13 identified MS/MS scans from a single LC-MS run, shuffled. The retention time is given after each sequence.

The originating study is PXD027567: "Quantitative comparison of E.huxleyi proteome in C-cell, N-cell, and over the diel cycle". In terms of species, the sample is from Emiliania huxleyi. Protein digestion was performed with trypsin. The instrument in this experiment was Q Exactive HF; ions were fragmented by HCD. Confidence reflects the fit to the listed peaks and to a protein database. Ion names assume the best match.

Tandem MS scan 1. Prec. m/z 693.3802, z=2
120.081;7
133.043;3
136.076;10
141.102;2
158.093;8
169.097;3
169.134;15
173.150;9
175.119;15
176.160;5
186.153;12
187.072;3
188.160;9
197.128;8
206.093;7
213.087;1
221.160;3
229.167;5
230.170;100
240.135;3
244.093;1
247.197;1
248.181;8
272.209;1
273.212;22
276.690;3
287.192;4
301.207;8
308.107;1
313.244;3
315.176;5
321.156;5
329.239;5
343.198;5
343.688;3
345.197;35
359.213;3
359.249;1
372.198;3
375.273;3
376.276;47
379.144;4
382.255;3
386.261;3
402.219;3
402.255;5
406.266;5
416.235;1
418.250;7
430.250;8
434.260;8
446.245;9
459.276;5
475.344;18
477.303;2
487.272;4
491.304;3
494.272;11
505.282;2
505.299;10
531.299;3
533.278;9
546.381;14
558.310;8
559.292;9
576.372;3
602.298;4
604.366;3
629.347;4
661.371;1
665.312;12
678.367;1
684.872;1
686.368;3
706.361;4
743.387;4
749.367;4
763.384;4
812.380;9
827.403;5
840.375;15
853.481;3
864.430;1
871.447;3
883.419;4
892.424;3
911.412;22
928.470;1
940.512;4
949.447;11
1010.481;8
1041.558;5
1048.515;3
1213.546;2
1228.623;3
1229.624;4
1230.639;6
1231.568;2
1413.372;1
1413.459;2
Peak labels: 376.276 y_1, 475.344 y_2, 546.381 y_3, 853.481 y_5, 940.512 y_6, 1041.558 y_7, 345.197 b_1, 446.245 b_2, 533.278 b_3, 840.375 b_5, 911.412 b_6, 1010.481 b_7, 359.249 y_1-NH3, 418.250 a_2, 505.282 a_3, 812.380 a_5, 883.419 a_6, 379.144 internal C(+57.02)FA, 120.081 Imm-F, 133.043 Imm-C(cam), 230.170 intact tag
Suggested sequence: (+229.16)-DTSC(+57.02)FAVK(+229.16) (prob. 99%)
Likely co-fragmented peptide: (+229.16)-AEEFGEGVYR, charge 2, m/z 693.35; its peaks: 175.119 y_1, 430.250 b_2, 494.272 y_4, 559.292 b_3, 706.361 b_4, 763.384 b_5, 827.403 y_7, 892.424 b_6, 949.447 b_7, 1048.515 b_8
Elution time: 83.2 minutes

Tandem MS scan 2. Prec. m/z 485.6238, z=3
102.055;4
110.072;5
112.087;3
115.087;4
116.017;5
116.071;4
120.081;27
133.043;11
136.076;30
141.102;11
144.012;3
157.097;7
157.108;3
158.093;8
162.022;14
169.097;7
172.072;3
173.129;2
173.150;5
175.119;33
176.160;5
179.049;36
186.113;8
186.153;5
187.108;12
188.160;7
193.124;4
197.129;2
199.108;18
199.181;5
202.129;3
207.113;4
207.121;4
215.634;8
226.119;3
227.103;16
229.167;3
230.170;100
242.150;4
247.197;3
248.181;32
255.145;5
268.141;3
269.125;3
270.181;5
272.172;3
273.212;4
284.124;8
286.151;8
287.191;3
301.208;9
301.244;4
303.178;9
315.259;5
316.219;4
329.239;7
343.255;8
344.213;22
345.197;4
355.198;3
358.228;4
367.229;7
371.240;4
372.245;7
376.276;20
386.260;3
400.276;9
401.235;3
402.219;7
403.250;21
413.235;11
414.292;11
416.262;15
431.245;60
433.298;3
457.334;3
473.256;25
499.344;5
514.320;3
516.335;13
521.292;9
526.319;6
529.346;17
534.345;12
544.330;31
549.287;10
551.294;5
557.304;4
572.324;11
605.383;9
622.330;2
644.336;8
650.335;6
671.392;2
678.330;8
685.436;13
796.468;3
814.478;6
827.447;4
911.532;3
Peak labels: 175.119 y_1, 303.178 y_2, 416.262 y_3, 529.346 y_4, 685.436 y_6, 814.478 y_7, 911.532 y_8, 344.213 b_1, 431.245 b_2, 544.330 b_3, 827.447 b_6, 157.108 y_1-H2O, 158.093 y_1-NH3, 286.151 y_2-NH3, 796.468 y_7-H2O, 413.235 b_2-H2O, 526.319 b_3-H2O, 316.219 a_1, 403.250 a_2, 516.335 a_3, 270.181 internal GVL, 284.124 internal PEG, 102.055 Imm-E, 112.087 Imm-R-NH3, 230.170 intact tag
Suggested sequence: (+229.16)-NSLPEGVLIQR (prob. 99%)
Elution time: 121.7 minutes

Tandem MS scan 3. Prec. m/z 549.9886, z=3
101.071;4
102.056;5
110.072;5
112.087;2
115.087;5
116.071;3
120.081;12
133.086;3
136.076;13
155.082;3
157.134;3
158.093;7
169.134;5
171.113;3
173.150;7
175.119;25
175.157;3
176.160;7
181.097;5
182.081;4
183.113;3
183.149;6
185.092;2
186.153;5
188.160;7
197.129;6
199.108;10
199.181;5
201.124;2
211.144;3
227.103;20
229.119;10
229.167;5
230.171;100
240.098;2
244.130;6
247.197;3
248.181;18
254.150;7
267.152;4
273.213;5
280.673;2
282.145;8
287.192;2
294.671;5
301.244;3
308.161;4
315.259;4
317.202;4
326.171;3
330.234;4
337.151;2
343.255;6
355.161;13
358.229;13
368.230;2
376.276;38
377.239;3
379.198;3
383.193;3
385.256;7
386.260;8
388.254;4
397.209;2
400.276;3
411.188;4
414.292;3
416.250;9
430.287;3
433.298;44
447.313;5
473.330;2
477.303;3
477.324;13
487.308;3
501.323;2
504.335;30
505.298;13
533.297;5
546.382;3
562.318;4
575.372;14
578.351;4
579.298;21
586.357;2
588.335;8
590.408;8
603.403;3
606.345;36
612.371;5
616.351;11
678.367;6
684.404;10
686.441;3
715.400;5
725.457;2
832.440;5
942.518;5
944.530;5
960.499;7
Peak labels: 376.276 y_1, 433.298 y_2, 504.335 y_3, 575.372 y_4, 358.229 b_1, 505.298 b_2, 606.345 b_3, 832.440 b_5, 960.499 b_6, 487.308 y_3-NH3, 588.335 b_3-H2O, 330.234 a_1, 477.303 a_2, 578.351 a_3, 337.151 internal PEQ-H2O, 355.161 internal PEQ, 101.071 Imm-Q, 102.056 Imm-E, 120.081 Imm-F, 230.171 intact tag
Suggested sequence: (+229.16)-QFTPEQLAAGK(+229.16) (prob. 99%)
Elution time: 129.3 minutes

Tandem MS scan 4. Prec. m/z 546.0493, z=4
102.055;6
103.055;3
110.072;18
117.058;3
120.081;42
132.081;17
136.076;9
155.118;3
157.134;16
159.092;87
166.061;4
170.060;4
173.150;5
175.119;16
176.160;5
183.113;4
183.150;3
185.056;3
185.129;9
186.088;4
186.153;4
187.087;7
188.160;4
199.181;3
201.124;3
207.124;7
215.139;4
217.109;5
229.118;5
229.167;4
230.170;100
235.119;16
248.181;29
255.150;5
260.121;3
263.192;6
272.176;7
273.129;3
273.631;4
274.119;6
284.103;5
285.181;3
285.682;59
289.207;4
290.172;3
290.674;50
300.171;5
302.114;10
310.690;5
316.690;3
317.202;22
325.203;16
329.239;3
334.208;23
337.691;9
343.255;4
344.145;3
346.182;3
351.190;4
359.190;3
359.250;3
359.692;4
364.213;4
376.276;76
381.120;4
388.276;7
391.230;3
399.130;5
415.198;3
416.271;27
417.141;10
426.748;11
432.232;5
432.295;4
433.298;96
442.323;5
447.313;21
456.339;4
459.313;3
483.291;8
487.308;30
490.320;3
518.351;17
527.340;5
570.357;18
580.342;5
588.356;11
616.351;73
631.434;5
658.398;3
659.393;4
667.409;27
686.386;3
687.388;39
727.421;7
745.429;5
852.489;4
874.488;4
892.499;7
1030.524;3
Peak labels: 376.276 y_1, 433.298 y_2, 570.357 y_3, 285.682 y_3++, 667.409 y_4, 334.208 y_4++, 391.230 y_5++, 852.489 y_6, 426.748 y_6++, 483.291 y_7++, 317.202 b_1, 416.271 b_2, 487.308 b_3, 616.351 b_4, 687.388 b_5, 1030.524 b_8, 359.250 y_1-NH3, 289.207 a_1, 388.276 a_2, 459.313 a_3, 588.356 a_4, 659.393 a_5, 157.134 internal AI-CO, 185.129 internal AI, 186.088 internal AN, 201.124 internal ID-CO, 207.124 internal PH-CO, 229.118 internal ID, 235.119 internal PH, 272.176 internal WL-CO, 274.119 internal DW-CO, 300.171 internal WL, 302.114 internal DW, 344.145 internal IDD, 415.198 internal DWL, 417.141 internal DDW, 102.055 Imm-E, 110.072 Imm-H, 159.092 Imm-W, 230.170 intact tag
Suggested sequence: (+229.16)-SVAEAIDDWLANPHGK(+229.16) (prob. 99%)
Elution time: 198.9 minutes

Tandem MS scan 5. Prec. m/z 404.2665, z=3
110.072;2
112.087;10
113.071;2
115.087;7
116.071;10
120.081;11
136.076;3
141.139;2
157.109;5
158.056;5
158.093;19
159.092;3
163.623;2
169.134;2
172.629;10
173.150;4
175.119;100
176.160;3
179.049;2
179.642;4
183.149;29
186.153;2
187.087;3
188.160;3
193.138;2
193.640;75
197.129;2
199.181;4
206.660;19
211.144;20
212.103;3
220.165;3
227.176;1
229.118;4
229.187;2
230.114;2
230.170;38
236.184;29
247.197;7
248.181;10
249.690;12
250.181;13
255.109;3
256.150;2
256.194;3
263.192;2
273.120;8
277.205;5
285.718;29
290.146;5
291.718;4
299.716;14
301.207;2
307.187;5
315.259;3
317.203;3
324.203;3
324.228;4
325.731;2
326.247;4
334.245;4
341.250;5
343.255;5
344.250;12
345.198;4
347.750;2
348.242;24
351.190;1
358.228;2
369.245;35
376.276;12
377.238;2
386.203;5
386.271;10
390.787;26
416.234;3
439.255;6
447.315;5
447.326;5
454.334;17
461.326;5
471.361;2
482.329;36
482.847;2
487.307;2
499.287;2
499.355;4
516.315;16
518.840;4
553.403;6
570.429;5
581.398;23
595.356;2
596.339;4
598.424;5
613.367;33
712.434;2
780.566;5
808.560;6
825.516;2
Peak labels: 175.119 y_1, 290.146 y_2, 516.315 y_4, 613.367 y_5, 307.187 y_5++, 712.434 y_6, 825.516 y_7, 386.271 b_1, 193.640 b_1++, 499.355 b_2, 250.181 b_2++, 598.424 b_3, 299.716 b_3++, 348.242 b_4++, 808.560 b_5, 461.326 b_6++, 518.840 b_7++, 157.109 y_1-H2O, 158.093 y_1-NH3, 273.120 y_2-NH3, 386.203 y_3-NH3, 499.287 y_4-NH3, 595.356 y_5-H2O, 596.339 y_5-NH3, 482.329 b_2-NH3, 581.398 b_3-NH3, 471.361 a_2, 570.429 a_3, 780.566 a_5, 169.134 internal VP-CO, 183.149 internal PL-CO, 197.129 internal VP, 199.181 internal LL-CO, 211.144 internal PL, 227.176 internal LL, 229.118 internal LD, 324.228 internal PLL, 439.255 internal PLLD, 112.087 Imm-R-NH3, 230.170 intact tag
Suggested sequence: (+229.16)-RLVPLLDR (prob. 99%)
Elution time: 104.4 minutes

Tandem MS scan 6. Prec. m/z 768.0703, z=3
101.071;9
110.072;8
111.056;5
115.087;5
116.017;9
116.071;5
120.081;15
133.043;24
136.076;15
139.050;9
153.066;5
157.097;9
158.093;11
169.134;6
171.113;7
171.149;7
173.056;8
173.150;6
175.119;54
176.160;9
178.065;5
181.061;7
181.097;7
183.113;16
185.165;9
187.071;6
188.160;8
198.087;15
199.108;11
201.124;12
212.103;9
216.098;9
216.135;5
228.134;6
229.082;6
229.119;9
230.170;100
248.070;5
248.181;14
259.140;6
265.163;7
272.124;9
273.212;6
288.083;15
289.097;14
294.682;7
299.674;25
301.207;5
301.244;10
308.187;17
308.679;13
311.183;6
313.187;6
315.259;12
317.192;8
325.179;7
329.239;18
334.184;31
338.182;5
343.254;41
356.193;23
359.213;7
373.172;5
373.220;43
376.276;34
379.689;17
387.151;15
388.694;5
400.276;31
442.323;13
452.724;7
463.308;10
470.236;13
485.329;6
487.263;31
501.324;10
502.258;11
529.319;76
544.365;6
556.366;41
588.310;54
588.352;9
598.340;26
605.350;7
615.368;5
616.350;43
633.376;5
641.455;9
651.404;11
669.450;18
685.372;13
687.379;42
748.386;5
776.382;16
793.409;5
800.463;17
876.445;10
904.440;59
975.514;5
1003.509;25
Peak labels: 175.119 y_1, 373.220 y_3, 487.263 y_4, 588.310 y_5, 687.379 y_6, 800.463 y_7, 343.254 b_1, 400.276 b_2, 529.319 b_3, 616.350 b_4, 776.382 b_5, 904.440 b_6, 1003.509 b_7, 158.093 y_1-NH3, 259.140 y_2-NH3, 356.193 y_3-NH3, 470.236 y_4-NH3, 598.340 b_4-H2O, 315.259 a_1, 501.324 a_3, 588.352 a_4, 748.386 a_5, 876.445 a_6, 975.514 a_7, 157.097 internal VG, 171.113 internal PT-CO, 173.056 internal GD, 181.097 internal PT-H2O, 183.113 internal VT-H2O, 187.071 internal GE, 198.087 internal TN-H2O, 199.108 internal PT, 201.124 internal VT, 212.103 internal NP, 216.098 internal TN, 228.134 internal QV, 229.119 internal DL, 248.070 internal SC(+57.02), 272.124 internal VGD, 288.083 internal GDD, 289.097 internal C(+57.02)Q, 387.151 internal VGDD, 101.071 Imm-Q, 133.043 Imm-C(cam), 230.170 intact tag
Suggested sequence: (+229.16)-LGESC(+57.02)QVVGDDLLVTNPTR (prob. 99%)
Elution time: 172.5 minutes

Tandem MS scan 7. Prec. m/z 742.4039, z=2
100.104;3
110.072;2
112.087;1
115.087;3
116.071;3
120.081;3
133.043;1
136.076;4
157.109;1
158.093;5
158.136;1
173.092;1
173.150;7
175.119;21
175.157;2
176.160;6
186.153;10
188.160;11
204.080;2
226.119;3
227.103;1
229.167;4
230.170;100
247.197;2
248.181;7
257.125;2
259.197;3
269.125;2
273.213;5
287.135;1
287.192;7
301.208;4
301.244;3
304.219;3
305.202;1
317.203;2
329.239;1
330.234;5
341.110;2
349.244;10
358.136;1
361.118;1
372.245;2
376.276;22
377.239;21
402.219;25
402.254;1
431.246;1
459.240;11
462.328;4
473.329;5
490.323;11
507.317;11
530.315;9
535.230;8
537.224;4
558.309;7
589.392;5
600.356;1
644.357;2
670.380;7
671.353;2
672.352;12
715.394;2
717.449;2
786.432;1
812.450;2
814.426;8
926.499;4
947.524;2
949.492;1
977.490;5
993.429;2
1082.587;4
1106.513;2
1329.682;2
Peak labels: 376.276 y_1, 507.317 y_2, 670.380 y_3, 812.450 y_5, 926.499 y_6, 1082.587 y_8, 287.192 b_1, 402.219 b_2, 459.240 b_3, 558.309 b_4, 672.352 b_5, 814.426 b_7, 977.490 b_8, 259.197 a_1, 431.246 a_3, 530.315 a_4, 644.357 a_5, 786.432 a_7, 949.492 a_8, 257.125 internal NAA, 136.076 Imm-Y, 230.170 intact tag
Suggested sequence: (+229.16)-GDGVNAAYMK(+229.16) (prob. 99%)
Elution time: 77.4 minutes

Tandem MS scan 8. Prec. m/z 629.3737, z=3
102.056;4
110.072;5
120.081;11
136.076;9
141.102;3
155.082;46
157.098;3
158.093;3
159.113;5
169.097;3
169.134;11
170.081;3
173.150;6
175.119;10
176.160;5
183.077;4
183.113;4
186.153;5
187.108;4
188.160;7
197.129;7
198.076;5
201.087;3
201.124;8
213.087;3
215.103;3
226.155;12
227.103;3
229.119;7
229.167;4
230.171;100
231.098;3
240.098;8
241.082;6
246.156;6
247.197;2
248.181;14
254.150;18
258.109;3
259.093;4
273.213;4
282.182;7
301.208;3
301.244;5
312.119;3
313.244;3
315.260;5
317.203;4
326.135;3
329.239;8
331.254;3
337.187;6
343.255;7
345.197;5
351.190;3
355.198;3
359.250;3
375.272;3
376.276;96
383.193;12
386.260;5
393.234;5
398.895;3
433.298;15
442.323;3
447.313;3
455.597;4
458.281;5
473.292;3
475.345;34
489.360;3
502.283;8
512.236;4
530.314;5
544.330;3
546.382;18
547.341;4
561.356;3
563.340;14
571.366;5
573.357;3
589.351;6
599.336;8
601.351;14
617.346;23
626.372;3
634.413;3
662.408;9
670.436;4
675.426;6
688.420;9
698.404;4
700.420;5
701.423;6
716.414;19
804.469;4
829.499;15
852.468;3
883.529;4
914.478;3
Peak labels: 376.276 y_1, 475.345 y_2, 546.382 y_3, 675.426 y_4, 804.469 y_5, 329.239 b_1, 386.260 b_2, 473.292 b_3, 530.314 b_4, 617.346 b_5, 716.414 b_6, 829.499 b_7, 359.250 y_1-NH3, 599.336 b_5-H2O, 698.404 b_6-H2O, 301.244 a_1, 589.351 a_5, 688.420 a_6, 254.150 internal PGV, 383.193 internal PGVE, 512.236 internal PGVEE, 102.056 Imm-E, 230.171 intact tag
Suggested sequence: (+229.16)-VGSGSVLPGVEEAVK(+229.16) (prob. 99%)
Elution time: 160.6 minutes

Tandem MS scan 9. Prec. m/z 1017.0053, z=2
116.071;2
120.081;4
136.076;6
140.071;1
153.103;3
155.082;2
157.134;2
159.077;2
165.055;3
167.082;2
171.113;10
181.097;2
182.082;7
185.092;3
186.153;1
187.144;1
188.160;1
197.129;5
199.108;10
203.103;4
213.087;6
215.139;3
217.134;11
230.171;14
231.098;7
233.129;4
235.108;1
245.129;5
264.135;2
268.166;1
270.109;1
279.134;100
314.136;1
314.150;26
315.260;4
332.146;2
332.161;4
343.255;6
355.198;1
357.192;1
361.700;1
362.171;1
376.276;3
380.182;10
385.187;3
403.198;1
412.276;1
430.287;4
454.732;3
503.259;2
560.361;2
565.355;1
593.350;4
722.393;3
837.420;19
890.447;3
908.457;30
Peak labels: 182.082 y_1, 279.134 y_2, 380.182 y_3, 343.255 b_1, 430.287 b_2, 593.350 b_3, 722.393 b_4, 837.420 b_5, 908.457 b_6, 362.171 y_3-H2O, 412.276 b_2-H2O, 890.447 b_6-H2O, 315.260 a_1, 565.355 a_3, 159.077 internal SA, 171.113 internal TP-CO, 181.097 internal TP-H2O, 187.144 internal LT-CO, 197.129 internal LT-H2O, 199.108 internal TP, 203.103 internal TE-CO, 213.087 internal TE-H2O, 215.139 internal LT, 217.134 internal PF-CO, 231.098 internal TE, 235.108 internal FS, 245.129 internal PF, 314.136 internal TET-H2O, 314.150 internal PFS-H2O, 332.146 internal TET, 332.161 internal PFS, 403.198 internal APFS, 120.081 Imm-F, 136.076 Imm-Y, 230.171 intact tag
Suggested sequence: (+229.16)-ISYEDAPFSALTETPY (prob. 99%)
Elution time: 225.4 minutes

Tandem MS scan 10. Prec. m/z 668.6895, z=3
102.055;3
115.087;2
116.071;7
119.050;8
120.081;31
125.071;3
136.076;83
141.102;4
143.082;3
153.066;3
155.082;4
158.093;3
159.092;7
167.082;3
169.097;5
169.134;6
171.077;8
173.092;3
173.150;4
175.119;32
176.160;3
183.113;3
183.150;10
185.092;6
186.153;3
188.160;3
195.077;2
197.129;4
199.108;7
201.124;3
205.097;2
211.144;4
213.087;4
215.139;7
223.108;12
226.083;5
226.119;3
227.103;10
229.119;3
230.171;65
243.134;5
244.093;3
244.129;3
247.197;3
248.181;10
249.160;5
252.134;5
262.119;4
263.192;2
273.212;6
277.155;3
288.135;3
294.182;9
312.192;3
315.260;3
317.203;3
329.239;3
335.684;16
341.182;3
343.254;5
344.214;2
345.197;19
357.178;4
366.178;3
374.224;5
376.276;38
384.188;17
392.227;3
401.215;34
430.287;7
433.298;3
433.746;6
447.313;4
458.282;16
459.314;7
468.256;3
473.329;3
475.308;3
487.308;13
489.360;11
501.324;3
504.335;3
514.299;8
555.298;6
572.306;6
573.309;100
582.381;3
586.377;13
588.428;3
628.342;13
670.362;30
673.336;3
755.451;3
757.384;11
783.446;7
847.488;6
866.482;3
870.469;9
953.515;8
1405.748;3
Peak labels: 175.119 y_1, 401.215 y_3, 514.299 y_4, 628.342 y_5, 757.384 y_6, 870.469 y_7, 345.197 b_1, 458.282 b_2, 573.309 b_3, 670.362 b_4, 783.446 b_5, 158.093 y_1-NH3, 384.188 y_3-NH3, 555.298 b_3-H2O, 866.482 b_6-H2O, 953.515 b_7-H2O, 317.203 a_1, 430.287 a_2, 755.451 a_5, 183.150 internal PL-CO, 185.092 internal DP-CO, 197.129 internal LT-H2O, 199.108 internal PE-CO, 201.124 internal ID-CO, 211.144 internal PL, 213.087 internal DP, 215.139 internal LT, 226.083 internal EN-H2O, 227.103 internal PE, 229.119 internal ID, 243.134 internal LE, 244.093 internal EN, 249.160 internal YL-CO, 277.155 internal YL, 294.182 internal PLT-H2O, 312.192 internal PLT, 357.178 internal LEN, 102.055 Imm-E, 136.076 Imm-Y, 230.171 intact tag
Suggested sequence: (+229.16)-DIDPLTSYLENLPER (prob. 99%)
Elution time: 219.3 minutes

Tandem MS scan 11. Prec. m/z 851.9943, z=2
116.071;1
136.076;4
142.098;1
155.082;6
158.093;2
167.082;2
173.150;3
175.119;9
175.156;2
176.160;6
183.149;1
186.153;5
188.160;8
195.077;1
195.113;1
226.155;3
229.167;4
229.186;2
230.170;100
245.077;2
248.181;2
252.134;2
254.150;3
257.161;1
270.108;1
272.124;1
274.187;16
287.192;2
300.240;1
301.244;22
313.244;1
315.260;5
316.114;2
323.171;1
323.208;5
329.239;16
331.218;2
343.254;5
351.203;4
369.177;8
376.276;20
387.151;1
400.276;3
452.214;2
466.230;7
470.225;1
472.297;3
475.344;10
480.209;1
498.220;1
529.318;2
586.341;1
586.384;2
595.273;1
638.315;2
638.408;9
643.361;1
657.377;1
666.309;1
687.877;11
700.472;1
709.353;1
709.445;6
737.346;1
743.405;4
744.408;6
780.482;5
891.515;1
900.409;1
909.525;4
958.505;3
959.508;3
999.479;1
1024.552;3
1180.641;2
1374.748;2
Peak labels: 376.276 y_1, 475.344 y_2, 638.408 y_3, 709.445 y_4, 780.482 y_5, 909.525 y_6, 1024.552 y_7, 1180.641 y_9, 1374.748 y_11, 687.877 y_11++, 329.239 b_1, 891.515 y_6-H2O, 301.244 a_1, 252.134 internal PPG, 254.150 internal PGV, 272.124 internal GVD, 316.114 internal DEA, 351.203 internal PPGV, 369.177 internal PGVD, 387.151 internal DEAA, 466.230 internal PPGVD, 498.220 internal PGVDE, 595.273 internal PPGVDE, 136.076 Imm-Y, 230.170 intact tag
Suggested sequence: (+229.16)-VPPGVDEAAYVK(+229.16) (prob. 99%)
Elution time: 136.3 minutes

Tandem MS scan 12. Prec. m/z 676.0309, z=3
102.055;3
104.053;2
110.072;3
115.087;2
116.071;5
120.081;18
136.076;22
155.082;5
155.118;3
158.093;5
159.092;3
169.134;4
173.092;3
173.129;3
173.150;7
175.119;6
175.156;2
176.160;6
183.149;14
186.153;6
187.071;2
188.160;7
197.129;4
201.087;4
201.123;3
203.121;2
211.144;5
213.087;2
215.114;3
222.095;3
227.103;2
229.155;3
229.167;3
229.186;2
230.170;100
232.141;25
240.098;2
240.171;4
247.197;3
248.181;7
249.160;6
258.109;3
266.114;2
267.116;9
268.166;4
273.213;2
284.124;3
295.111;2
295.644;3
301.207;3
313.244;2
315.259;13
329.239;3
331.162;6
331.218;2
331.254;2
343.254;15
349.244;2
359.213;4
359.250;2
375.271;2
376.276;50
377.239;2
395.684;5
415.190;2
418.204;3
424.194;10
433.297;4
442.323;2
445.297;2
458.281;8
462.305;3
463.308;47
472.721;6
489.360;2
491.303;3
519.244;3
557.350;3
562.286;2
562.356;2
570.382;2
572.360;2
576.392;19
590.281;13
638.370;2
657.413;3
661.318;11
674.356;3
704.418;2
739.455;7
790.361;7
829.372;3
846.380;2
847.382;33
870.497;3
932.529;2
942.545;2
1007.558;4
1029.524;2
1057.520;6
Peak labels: 376.276 y_1, 463.308 y_2, 576.392 y_3, 739.455 y_4, 870.497 y_5, 359.213 b_1, 519.244 b_2, 590.281 b_3, 661.318 b_4, 790.361 b_5, 847.382 b_6, 1057.520 b_8, 359.250 y_1-NH3, 445.297 y_2-H2O, 829.372 b_6-H2O, 331.218 a_1, 562.286 a_3, 1029.524 a_8, 240.098 internal AEG-H2O, 258.109 internal AEG, 266.114 internal EGP-H2O, 268.166 internal GPL, 284.124 internal EGP, 102.055 Imm-E, 104.053 Imm-M, 136.076 Imm-Y, 230.170 intact tag
Suggested sequence: (+229.16)-EC(+57.02)AAEGPLVMYISK(+229.16) (prob. 99%)
Elution time: 182.7 minutes

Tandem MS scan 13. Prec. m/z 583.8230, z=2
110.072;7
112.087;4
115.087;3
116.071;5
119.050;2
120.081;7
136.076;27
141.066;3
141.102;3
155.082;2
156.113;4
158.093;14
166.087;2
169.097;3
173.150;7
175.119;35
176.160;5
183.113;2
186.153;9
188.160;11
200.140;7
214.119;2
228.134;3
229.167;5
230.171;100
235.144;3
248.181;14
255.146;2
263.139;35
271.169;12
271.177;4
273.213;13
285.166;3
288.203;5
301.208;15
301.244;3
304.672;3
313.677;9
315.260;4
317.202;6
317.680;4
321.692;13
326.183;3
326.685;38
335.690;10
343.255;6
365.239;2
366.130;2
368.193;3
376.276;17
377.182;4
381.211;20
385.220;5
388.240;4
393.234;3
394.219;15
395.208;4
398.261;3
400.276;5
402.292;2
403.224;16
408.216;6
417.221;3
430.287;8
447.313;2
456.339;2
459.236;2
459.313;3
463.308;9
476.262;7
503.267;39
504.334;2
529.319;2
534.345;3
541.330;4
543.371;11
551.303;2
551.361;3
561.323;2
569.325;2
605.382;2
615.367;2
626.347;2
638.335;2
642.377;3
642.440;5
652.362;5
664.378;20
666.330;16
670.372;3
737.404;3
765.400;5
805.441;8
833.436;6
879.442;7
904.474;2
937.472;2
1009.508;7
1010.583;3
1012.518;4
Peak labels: 175.119 y_1, 288.203 y_2, 664.378 y_5, 301.208 b_1, 388.240 b_2, 503.267 b_3, 666.330 b_4, 765.400 b_5, 879.442 b_6, 158.093 y_1-NH3, 271.177 y_2-NH3, 385.220 y_3-NH3, 273.213 a_1, 638.335 a_4, 737.404 a_5, 366.130 internal SDY, 377.182 internal YVN, 112.087 Imm-R-NH3, 136.076 Imm-Y, 230.171 intact tag
Suggested sequence: (+229.16)-ASDYVNLR (prob. 99%)
Elution time: 68.5 minutes